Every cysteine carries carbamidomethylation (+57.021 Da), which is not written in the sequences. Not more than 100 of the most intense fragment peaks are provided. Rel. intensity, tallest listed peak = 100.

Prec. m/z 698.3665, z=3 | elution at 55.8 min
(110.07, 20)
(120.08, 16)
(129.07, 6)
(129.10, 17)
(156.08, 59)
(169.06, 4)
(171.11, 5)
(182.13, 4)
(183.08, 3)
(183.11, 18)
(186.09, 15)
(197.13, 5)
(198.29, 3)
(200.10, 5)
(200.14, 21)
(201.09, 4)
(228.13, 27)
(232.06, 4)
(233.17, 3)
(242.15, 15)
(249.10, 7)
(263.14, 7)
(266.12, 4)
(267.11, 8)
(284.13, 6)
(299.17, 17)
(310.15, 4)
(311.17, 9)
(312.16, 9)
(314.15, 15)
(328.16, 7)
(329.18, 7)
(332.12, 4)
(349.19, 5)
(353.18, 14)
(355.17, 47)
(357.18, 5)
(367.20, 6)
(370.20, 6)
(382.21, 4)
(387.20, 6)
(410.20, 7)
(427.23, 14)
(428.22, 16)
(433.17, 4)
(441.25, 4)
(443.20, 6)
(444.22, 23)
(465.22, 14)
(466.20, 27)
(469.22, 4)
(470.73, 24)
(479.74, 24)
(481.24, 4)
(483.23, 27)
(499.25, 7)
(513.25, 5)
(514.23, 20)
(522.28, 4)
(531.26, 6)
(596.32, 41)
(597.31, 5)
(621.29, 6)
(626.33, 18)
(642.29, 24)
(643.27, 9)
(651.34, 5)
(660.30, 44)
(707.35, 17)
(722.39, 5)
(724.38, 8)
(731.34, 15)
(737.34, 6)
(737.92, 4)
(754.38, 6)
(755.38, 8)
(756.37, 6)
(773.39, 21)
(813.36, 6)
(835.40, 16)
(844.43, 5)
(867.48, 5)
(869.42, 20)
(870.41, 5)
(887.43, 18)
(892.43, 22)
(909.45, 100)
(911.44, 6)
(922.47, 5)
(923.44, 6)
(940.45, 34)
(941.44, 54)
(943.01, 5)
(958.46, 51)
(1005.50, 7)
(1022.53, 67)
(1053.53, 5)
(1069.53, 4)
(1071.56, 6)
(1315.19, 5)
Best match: QVTMAELNAIIGQQLQAQH
Confidence: 0.99
Precursor error: +2.0 ppm | Share of listed intensity explained: 74% | Bonds covered: 15 of 18 | From protein: Transducin-like enhancer protein 4 (TLE4, Q04727) | Taxon: Homo sapiens | Observed mass: 2092.078 Da | Residues whose order the peaks leave open: Q1-V2, M4-A5, G12-Q13
Explained peaks: 156.08 is y1 | 284.13 is y2 | 355.17 is y3 | 483.23 is y4 | 596.32 is y5 | 724.38 is y6 | 909.45 is y8 | 1022.53 is y9 | 228.13 is b2 | 329.18 is b3 | 531.26 is b5 | 660.30 is b6 | 773.39 is b7 | 887.43 is b8 | 958.46 is b9 | 1071.56 is b10 | 266.12 is y2-18 | 267.11 is y2-17 | 465.22 is y4-18 | 466.20 is y4-17 | 707.35 is y6-17 | 835.40 is y7-17 | 892.43 is y8-17 | 1005.50 is y9-17 | 311.17 is b3-18 | 312.16 is b3-17 | 443.20 is b4-17 | 513.25 is b5-18 | 514.23 is b5-17 | 642.29 is b6-18 | 643.27 is b6-17 | 755.38 is b7-18 | 756.37 is b7-17 | 869.42 is b8-18 | 870.41 is b8-17 | 940.45 is b9-18 | 941.44 is b9-17 | 1053.53 is b10-18 | 200.14 is a2 | 171.11 is internal IG | 183.08 is internal AE-18 | 186.09 is internal NA | 200.10 is internal QA | 201.09 is internal AE | 242.15 is internal QL | 299.17 is internal LNA | 314.15 is internal GQQ | 328.16 is internal QAQ | 357.18 is internal ELN | 427.23 is internal IGQQ | 428.22 is internal AELN | 433.17 is internal TMAE | 441.25 is internal QLQA | 110.07 is H immonium

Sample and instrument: Species sampled: Homo sapiens. Frag. method: HCD.